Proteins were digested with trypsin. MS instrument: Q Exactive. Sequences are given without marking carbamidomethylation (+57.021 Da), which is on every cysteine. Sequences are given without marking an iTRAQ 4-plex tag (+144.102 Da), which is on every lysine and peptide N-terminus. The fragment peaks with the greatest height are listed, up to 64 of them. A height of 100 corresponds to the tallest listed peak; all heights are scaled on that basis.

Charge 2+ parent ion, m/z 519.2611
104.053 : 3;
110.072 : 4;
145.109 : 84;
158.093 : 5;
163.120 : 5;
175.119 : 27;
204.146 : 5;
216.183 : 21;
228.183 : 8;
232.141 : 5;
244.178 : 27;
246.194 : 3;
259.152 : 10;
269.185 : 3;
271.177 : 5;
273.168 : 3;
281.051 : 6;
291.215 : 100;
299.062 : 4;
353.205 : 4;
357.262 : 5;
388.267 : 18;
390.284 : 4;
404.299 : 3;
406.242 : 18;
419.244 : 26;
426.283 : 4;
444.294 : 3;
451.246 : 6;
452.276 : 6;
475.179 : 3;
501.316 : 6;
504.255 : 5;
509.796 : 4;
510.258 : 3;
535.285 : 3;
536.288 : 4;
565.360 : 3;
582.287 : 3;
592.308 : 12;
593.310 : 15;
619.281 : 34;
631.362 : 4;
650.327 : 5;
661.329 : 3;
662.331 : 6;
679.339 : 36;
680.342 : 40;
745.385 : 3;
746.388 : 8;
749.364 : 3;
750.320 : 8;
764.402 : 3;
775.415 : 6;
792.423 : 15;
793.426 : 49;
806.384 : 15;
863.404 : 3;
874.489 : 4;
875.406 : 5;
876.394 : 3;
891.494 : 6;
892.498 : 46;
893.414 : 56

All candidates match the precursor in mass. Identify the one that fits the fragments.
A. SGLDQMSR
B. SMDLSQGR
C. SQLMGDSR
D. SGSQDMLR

(D)
b and y ions matched: 5 for A, 4 for B, 4 for C and 10 for D.

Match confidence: very strong, 99%
Identified fragments: 175.12 -> y1 +R, 419.24 -> y3 +ML, 662.33 -> y5 +QD, 749.36 -> y6 +S, 806.38 -> y7 +G, 232.14 -> b1 +S, 504.26 -> b4 +GSQ, 619.28 -> b5 +D, 750.32 -> b6 +M, 863.40 -> b7 +L, 158.09 -> y1-NH3, 271.18 -> y2-NH3, 204.15 -> a1, 510.26 -> parent-H2O++, 104.05 -> M immonium, 145.11 -> cleaved tag